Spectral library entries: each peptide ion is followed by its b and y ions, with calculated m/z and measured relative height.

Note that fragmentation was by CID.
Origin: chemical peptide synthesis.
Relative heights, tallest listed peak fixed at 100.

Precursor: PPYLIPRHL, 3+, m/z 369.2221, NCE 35
BEGIN PEAKS
132.102 [4] <y1>
261.661 [35] <y4^2+>
269.161 [2] <y2>
318.203 [2] <y5^2+>
358.176 [2] <b3>
374.745 [9] <y6^2+>
419.253 [3] <b7^2+>
425.262 [4] <y3>
456.277 [7] <y7^2+>
471.260 [69] <b4>
487.782 [70] <b8^2+>
504.803 [57] <y8^2+>
522.315 [100] <y4>
584.344 [11] <b5>
635.399 [6] <y5>
748.483 [8] <y6>
END PEAKS

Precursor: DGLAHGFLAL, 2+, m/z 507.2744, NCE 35
BEGIN PEAKS
203.139 [21] <y2>
286.140 [4] <b3>
316.223 [9] <y3>
406.208 [4] <b8^2+>
421.250 [4] <y8^2+>
441.727 [100] <b9^2+>
449.761 [2] <y9^2+>
463.292 [3] <y4>
494.236 [3] <b5>
657.372 [4] <y6>
698.326 [21] <b7>
728.409 [11] <y7>
811.410 [58] <b8>
882.447 [88] <b9>
END PEAKS

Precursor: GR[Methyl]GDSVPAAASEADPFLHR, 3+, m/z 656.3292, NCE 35
BEGIN PEAKS
285.167 [1] <b3>
293.651 [3] <b6^2+>
312.178 [17] <y2>
335.195 [75] <y5^2+>
342.177 [4] <b7^2+>
377.696 [7] <b8^2+>
392.709 [7] <y6^2+>
400.194 [7] <b4>
413.214 [32] <b9^2+>
425.262 [22] <y3>
428.227 [11] <y7^2+>
448.733 [31] <b10^2+>
487.226 [2] <b5>
492.249 [16] <b11^2+>
536.265 [18] <y9^2+>
556.770 [13] <b12^2+>
571.783 [10] <y10^2+>
572.330 [22] <y4>
586.294 [63] <b6>
592.289 [11] <b13^2+>
607.302 [10] <y11^2+>
642.820 [2] <y12^2+>
669.383 [100] <y5>
683.347 [3] <b7>
691.347 [15] <y13^2+>
698.329 [1] <b15^2+>
754.384 [23] <b8>
771.863 [3] <b16^2+>
784.410 [53] <y6>
825.421 [26] <b9>
828.405 [4] <b17^2+>
841.910 [1] <y16^2+>
855.447 [50] <y7>
870.421 [3] <y17^2+>
896.458 [45] <b10>
896.934 [29] <b18^2+>
983.490 [6] <b11>
984.490 [22] <y8>
1071.522 [28] <y9>
1112.533 [7] <b12>
1142.559 [10] <y10>
1183.570 [6] <b13>
1213.596 [2] <y11>
1284.633 [1] <y12>
1298.597 [35] <b14>
END PEAKS

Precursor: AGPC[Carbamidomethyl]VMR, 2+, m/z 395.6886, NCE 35
BEGIN PEAKS
129.066 [2] <b2>
175.119 [3] <y1>
306.159 [4] <y2>
331.659 [100] <y5^2+>
360.170 [12] <y6^2+>
386.149 [13] <b4>
405.228 [3] <y3>
485.218 [2] <b5>
565.258 [3] <y4>
616.258 [2] <b6>
662.311 [6] <y5>
END PEAKS

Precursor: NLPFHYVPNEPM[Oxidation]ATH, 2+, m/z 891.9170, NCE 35
BEGIN PEAKS
325.187 [1] <b3>
328.162 [1] <y3>
572.250 [26] <y5>
609.314 [9] <b5>
656.293 [14] <y11^2+>
701.292 [3] <y6>
728.340 [2] <b12^2+>
729.827 [2] <y12^2+>
772.378 [19] <b6>
778.354 [100] <y13^2+>
814.382 [4] <b14^2+>
815.335 [3] <y7>
834.896 [7] <y14^2+>
871.446 [71] <b7>
912.388 [92] <y8>
968.499 [2] <b8>
1011.456 [25] <y9>
1082.542 [3] <b9>
1174.520 [21] <y10>
1211.584 [33] <b10>
1311.579 [7] <y11>
1455.673 [2] <b12>
1458.647 [2] <y12>
1526.710 [4] <b13>
1555.700 [5] <y13>
1627.757 [7] <b14>
END PEAKS

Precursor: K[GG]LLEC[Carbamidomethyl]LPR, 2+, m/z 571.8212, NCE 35
BEGIN PEAKS
175.119 [7] <y1>
272.172 [27] <y2>
273.147 [4] <y4^2+>
356.229 [27] <b2>
385.256 [15] <y3>
394.210 [4] <y6^2+>
450.752 [12] <y7^2+>
469.313 [29] <b3>
545.286 [40] <y4>
598.356 [10] <b4>
674.329 [49] <y5>
758.387 [5] <b5>
787.413 [100] <y6>
871.471 [23] <b6>
900.497 [8] <y7>
968.523 [5] <b7>
END PEAKS

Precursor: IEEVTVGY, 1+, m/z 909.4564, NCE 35
BEGIN PEAKS
338.171 [100] <y3>
372.177 [15] <b3>
439.219 [10] <y4>
471.245 [16] <b4>
538.287 [6] <y5>
572.293 [22] <b5>
667.330 [8] <y6>
671.361 [97] <b6>
728.383 [92] <b7>
796.372 [4] <y7>
END PEAKS

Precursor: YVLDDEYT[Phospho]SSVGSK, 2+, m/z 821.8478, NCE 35
BEGIN PEAKS
263.139 [16] <b2>
291.166 [16] <y3>
373.160 [4] <y7^2+>
376.223 [29] <b3>
390.235 [12] <y4>
454.692 [4] <y8^2+>
477.267 [16] <y5>
491.250 [17] <b4>
519.213 [2] <y9^2+>
564.299 [30] <y6>
576.726 [12] <y10^2+>
606.277 [10] <b5>
634.240 [22] <y11^2+>
690.782 [100] <y12^2+>
735.320 [14] <b6>
740.316 [12] <y13^2+>
745.313 [32] <y7>
898.383 [10] <b7>
908.376 [29] <y8>
1037.419 [5] <y9>
1079.397 [1] <b8>
1152.446 [40] <y10>
1166.429 [2] <b9>
1253.461 [1] <b10>
1267.473 [55] <y11>
1352.529 [6] <b11>
1380.557 [54] <y12>
1479.625 [2] <y13>
1496.583 [4] <b13>
END PEAKS

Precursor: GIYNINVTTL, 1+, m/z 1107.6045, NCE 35
BEGIN PEAKS
448.219 [2] <b4>
547.309 [5] <y5>
561.303 [17] <b5>
660.393 [5] <y6>
675.346 [6] <b6>
774.436 [100] <y7>
875.462 [49] <b8>
937.499 [9] <y8>
976.510 [60] <b9>
END PEAKS

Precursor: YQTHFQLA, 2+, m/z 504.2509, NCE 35
BEGIN PEAKS
203.139 [17] <y2>
292.129 [15] <b2>
331.198 [2] <y3>
393.177 [1] <b3>
403.185 [13] <b6^2+>
422.719 [6] <y7^2+>
459.727 [100] <b7^2+>
478.266 [7] <y4>
530.236 [6] <b4>
615.325 [3] <y5>
677.304 [5] <b5>
716.373 [25] <y6>
805.363 [50] <b6>
844.431 [2] <y7>
918.447 [5] <b7>
END PEAKS